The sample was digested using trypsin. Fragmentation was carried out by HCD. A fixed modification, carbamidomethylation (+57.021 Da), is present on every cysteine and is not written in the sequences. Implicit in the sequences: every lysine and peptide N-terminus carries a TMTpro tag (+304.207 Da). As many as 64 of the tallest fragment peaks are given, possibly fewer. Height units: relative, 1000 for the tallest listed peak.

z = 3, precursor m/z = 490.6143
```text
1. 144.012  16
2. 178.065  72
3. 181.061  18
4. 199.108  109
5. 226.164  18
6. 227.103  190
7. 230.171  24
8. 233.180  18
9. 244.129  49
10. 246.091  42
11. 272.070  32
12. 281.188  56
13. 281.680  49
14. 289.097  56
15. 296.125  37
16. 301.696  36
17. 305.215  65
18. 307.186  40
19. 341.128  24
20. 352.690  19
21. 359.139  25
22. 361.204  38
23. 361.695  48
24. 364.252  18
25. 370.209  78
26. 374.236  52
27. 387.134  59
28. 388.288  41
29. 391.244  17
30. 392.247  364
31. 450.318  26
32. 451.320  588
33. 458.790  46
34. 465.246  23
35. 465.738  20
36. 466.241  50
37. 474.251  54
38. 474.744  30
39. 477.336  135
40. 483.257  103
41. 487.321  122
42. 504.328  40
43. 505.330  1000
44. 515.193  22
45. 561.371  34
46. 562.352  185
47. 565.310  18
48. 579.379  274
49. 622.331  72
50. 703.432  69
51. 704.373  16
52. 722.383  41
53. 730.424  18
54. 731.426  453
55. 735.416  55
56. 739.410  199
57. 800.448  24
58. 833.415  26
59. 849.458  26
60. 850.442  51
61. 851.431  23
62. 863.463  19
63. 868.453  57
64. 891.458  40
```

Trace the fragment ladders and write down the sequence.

The neutral mass of the precursor (m/z 490.6143, 3+) is 1468.821 Da.

In the y series, reading runs from the C-terminus and begins at water plus a proton (19.018):
y1 451.320: +432.302 = K(+304.21)
y2 579.379: +128.059 = Q
y3 739.410: +160.031 = C(+57.02)
y4 868.453: +129.043 = E
From the last y ion to the whole peptide (MH+): 601.38 = a gap (residues unknown)

b-ion ladder, read starting at the N-terminus, from a single proton (1.007):
b1 392.247: +391.240 = S with the terminal +304.21
b2 505.330: +113.083 = L/I
b4 731.426: +226.096 = perhaps E + P (order unknown)
b5 891.458: +160.032 = C(+57.02)
Remainder from the last b ion to MH+ minus water: 560.36 = perhaps K(+304.21) + Q (order unknown)

b 505.330 plus y 868.453 differs from the neutral mass plus two protons by 97.05 = P

The sequence assigned to this spectrum is SIPECQK, and its computed mass is 1468.820 Da. Caveat: nothing in these steps tells L from I.

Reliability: 0.99
What each peak is: b2 (505.330); y1 (451.320); b4 (731.426); b1 (392.247); y2 (579.379); y3 (739.410); internal-PE (227.103); y2-NH3 (562.352); a2 (477.336); b2-H2O (487.321); internal-PE-CO (199.108); y5++ (483.257); y3++ (370.209); a4 (703.432); whole tag (305.215); internal-PEC (387.134); y4 (868.453); internal-CQ (289.097); parent++ (735.416); y5-H2O++ (474.251); y4-H2O (850.442); y2-NH3++ (281.680); y3-NH3++ (361.695); y3-NH3 (722.383); b5 (891.458); y2-H2O (561.371); y5-NH3++ (474.744); y4-NH3 (851.431); internal-PECQ (515.193); a5 (863.463); a1 (364.252); y1++ (226.164)